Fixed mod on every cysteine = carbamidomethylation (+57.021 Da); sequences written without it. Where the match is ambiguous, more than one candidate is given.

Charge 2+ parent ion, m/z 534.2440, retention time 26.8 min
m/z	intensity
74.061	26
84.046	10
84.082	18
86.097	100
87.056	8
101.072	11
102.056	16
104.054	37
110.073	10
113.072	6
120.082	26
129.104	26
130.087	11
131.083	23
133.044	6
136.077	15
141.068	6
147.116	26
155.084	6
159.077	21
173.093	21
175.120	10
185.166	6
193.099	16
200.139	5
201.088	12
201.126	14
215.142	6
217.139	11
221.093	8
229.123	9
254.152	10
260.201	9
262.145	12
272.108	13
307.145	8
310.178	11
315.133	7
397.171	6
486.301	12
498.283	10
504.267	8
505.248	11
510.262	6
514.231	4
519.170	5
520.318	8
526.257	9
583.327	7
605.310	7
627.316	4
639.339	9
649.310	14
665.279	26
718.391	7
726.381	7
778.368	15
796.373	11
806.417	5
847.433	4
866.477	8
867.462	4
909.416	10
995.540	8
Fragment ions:
147.12	y(1)
262.15	y(2)
505.25	y(4)
665.28	y(5)
778.37	y(6)
909.42	y(7)
159.08	b(2)
129.10	y(1)-H2O
130.09	y(1)-NH3
141.07	b(2)-H2O
272.11	b(3)-H2O
131.08	a(2)
519.17	int. CGWD
74.06	immonium T
84.08	immonium K-NH3
86.10	immonium L/I
104.05	immonium M
133.04	immonium C(cam)
Rank 1: GTMICGWDK (high)
Chemical formula: C45H70N12O14S2
Error: +14.8 ppm
Intensity explained: 48%
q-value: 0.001
Protein: Proteasome subunit beta type-5 (PSMB5, P28074)
Residues: 157-165
Protein's organism: Homo sapiens

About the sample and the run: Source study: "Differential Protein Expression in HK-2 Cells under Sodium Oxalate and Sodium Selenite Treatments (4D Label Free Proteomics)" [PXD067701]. Sample: Homo sapiens. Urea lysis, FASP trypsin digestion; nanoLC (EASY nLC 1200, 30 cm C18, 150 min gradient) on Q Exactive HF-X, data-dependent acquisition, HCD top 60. The sample: strain: HK-2; material: cells. The proteins were cleaved with trypsin. The experiment used HCD for fragmentation.